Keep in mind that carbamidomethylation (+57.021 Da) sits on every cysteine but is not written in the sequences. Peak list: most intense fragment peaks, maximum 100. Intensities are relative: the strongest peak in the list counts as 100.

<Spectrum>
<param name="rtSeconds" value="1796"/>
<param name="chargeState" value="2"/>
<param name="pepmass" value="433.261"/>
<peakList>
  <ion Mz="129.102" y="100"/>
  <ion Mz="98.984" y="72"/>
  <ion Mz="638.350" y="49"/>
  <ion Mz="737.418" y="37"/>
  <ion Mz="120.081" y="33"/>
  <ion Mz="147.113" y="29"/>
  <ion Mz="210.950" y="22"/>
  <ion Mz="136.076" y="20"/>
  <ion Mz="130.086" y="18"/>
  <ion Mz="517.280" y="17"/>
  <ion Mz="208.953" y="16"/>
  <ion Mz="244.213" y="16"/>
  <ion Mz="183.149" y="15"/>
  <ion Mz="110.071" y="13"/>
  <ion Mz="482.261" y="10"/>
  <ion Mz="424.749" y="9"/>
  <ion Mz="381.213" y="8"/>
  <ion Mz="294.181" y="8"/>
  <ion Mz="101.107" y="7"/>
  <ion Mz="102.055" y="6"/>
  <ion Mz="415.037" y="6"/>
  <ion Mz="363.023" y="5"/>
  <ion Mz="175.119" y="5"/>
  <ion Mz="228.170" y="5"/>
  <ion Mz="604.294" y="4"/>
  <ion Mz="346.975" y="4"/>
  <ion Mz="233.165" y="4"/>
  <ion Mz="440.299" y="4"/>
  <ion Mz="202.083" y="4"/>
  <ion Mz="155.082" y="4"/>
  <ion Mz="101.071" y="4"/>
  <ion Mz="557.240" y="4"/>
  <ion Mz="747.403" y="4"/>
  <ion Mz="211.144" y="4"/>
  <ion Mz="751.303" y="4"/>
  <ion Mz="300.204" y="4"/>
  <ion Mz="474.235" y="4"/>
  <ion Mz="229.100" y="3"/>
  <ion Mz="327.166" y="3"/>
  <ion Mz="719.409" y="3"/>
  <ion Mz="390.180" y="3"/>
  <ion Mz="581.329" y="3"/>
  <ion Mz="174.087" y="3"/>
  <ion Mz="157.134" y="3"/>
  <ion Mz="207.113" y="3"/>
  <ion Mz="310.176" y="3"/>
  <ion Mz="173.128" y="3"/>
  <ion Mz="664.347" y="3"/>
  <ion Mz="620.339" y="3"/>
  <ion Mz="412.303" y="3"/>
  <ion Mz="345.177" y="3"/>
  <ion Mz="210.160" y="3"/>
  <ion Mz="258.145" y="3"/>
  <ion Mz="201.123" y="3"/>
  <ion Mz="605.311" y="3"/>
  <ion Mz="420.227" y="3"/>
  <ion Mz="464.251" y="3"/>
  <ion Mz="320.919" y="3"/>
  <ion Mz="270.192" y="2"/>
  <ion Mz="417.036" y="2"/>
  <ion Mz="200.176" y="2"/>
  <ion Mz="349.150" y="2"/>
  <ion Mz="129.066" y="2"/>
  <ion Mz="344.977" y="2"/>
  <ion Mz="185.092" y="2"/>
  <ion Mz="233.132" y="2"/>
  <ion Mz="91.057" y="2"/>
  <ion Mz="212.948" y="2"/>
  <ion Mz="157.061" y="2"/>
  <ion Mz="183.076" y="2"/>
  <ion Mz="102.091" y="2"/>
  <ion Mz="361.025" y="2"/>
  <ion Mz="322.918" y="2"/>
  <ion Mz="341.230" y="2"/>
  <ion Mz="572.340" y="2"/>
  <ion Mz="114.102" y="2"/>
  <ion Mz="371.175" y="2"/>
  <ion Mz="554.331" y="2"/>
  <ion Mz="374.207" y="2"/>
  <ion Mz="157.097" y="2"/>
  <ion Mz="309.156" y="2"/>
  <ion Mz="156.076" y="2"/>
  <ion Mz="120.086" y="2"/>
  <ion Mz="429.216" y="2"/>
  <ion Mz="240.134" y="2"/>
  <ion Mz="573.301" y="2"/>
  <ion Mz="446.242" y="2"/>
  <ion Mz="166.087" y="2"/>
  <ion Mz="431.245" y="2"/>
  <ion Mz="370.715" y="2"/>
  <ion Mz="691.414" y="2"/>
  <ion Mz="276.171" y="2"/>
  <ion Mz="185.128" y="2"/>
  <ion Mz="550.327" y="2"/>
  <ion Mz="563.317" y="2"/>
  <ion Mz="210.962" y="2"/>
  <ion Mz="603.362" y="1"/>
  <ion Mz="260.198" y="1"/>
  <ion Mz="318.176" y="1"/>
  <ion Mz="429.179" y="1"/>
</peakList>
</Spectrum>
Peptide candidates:
- KVGVTSFK: almost certain, 99%
PTMs: none | Chemical formula: C40H68N10O11 | Cleavages seen: 7 of 7 | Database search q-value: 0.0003 | Order taken from the database: none
Peak assignments: 101.107: a1+, 120.081: Imm-F, 129.102: y1-H2O+, 130.086: y1-NH3+, 147.113: y1+, 200.176: a2+, 210.160: b2-H2O+, 211.144: b2-NH3+, 228.170: b2+, 240.134: internal GVT-H2O, 258.145: internal GVT, 276.171: y2-H2O+, 294.181: y2+, 345.177: internal GVTS, 381.213: y3+, 424.749: parent-NH3++, 464.251: y4-H2O+, 482.261: y4+, 554.331: b6-H2O+, 563.317: y5-H2O+, 572.340: b6+, 581.329: y5+, 620.339: y6-H2O+, 638.350: y6+, 691.414: a7+, 719.409: b7+, 737.418: y7+

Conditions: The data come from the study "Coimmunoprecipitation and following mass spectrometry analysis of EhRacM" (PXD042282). The sample derives from Entamoeba histolytica HM-1:IMSS. Conditions of this sample: strain: HM-1:IMSS; material: trophozoites; genotype: HA-EhRacM overexpression; treatment: DSP crosslinking; medium: BIS medium; extract: anti-HA co-immunoprecipitation eluate. The digestion used trypsin. Instrument = Orbitrap Fusion Lumos.